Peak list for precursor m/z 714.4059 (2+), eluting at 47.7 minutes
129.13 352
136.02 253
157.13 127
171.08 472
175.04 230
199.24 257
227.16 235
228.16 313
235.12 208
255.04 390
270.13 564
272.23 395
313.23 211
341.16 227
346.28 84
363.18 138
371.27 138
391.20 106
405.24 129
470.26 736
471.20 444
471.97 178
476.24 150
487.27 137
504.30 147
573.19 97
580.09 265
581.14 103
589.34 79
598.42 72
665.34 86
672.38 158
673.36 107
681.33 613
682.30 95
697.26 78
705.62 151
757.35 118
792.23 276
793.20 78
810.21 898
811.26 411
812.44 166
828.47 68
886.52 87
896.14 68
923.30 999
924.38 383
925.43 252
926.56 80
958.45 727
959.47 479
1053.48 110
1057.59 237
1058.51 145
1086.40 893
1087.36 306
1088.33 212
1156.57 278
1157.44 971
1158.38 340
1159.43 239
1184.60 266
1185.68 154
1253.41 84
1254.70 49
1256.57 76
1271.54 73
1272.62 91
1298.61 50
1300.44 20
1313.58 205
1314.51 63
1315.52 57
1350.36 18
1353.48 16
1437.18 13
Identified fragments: y1 +R at 175.04, y2 +P at 272.23, y3 +V at 371.27, y4 +V at 470.26, y6 +SD at 672.38, y7 +R at 828.47, b2 +II at 227.16, b4 +ME at 487.27, b8 at 958.45, b9 +V at 1057.59, b10 +V at 1156.57, b11 +P at 1253.41, y1-H2O at 157.13, y9-NH3 at 1053.48, y10-NH3 at 1184.60, a2 at 199.24, precursor-H2O++ at 705.62, b8 13C at 959.47, b9 13C at 1058.51, y10-NH3 13C at 1185.68
Top candidate: IIMELRSDVVPR 99%
Modified residues: none | Elemental formula: C62H110N18O18S | Monoisotopic mass: 1426.7966 Da | Precursor error: +0.4 ppm | Backbone bonds with an ion: 8 of 11

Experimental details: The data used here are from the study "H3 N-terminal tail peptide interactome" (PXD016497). The sample is from Xenopus laevis. Recorded for this sample: material: egg extract; extract: biotinylated H3.3 N-terminal tail peptide pull-down, streptavidin beads. Proteolysis: trypsin. Spectra were recorded on Orbitrap Fusion using HCD fragmentation. Fragment m/z values are accurate only to about 0.5.